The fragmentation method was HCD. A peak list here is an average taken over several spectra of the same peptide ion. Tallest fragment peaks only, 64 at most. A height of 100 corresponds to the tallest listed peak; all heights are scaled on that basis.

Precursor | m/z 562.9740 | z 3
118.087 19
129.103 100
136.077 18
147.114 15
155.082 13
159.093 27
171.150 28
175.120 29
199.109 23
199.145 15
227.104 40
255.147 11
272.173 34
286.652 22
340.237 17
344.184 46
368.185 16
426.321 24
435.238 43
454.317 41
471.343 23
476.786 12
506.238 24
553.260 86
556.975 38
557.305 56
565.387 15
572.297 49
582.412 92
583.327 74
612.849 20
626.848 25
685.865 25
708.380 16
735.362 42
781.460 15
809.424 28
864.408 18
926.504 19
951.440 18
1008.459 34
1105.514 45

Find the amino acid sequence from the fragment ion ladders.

From precursor m/z 562.9740 and charge 3+, the neutral mass comes to 1685.900 Da.

y series, read from the C-terminus, starting from water plus a proton (19.018):
y1 175.120: +156.102 = R
y2 272.173: +97.053 = P
y3 435.238: +163.065 = Y
y4 572.297: +137.059 = H
y5 735.362: +163.065 = Y
y6 864.408: +129.046 = E
y7 951.440: +87.032 = S
y8 1008.459: +57.019 = G
y9 1105.514: +97.055 = P
Whole peptide (MH+) minus the last y ion: 581.39 = unidentified residues

b ions in order from the N-terminus, measured from a proton (1.007):
b(n) 454.317: +453.310 = unidentified residues
b(n) 582.412: +128.095 = K

What the steps support is (453.310 Da)KPGSEYHYPR; they leave the rest open.

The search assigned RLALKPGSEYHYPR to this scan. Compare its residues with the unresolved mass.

453.310 = RLAL (calculated 453.306)
Whole peptide: calculated 1685.900 Da, measured 1685.900.

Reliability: 99%
Peak labels:
y1: 175.12
y2: 272.17
y3: 435.24
y4: 572.30
y4++: 286.65
y5: 735.36
y5++: 368.19
y6: 864.41
y7: 951.44
y8: 1008.46
y9: 1105.51
y9++: 553.26
b4: 454.32
b5: 582.41
b6++: 340.24
b9++: 476.79
b11++: 626.85
b12++: 708.38
y2-NH3: 255.15
b5-NH3: 565.39
a4: 426.32
parent-H2O+++: 556.98
parent-NH3+++: 557.31
internal PG: 155.08
immonium Y: 136.08